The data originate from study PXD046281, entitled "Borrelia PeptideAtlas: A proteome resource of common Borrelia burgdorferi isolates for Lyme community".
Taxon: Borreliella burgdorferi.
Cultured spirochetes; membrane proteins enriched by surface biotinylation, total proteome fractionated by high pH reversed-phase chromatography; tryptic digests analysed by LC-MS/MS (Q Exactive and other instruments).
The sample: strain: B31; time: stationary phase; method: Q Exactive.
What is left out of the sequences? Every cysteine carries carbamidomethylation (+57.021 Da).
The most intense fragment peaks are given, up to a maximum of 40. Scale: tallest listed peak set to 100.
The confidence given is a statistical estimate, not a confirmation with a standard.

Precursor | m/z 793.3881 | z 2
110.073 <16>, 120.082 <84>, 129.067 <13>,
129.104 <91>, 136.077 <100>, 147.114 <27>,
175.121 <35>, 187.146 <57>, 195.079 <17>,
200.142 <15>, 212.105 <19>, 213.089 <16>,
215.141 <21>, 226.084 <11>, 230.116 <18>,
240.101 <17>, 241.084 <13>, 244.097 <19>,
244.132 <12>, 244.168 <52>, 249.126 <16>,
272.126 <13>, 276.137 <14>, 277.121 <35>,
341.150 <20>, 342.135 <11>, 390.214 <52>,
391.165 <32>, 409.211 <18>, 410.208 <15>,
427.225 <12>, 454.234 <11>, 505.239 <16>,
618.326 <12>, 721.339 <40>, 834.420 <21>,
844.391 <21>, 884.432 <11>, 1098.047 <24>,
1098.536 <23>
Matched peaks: none made
Peptide call: unidentified
Measured neutral mass: 1584.762 Da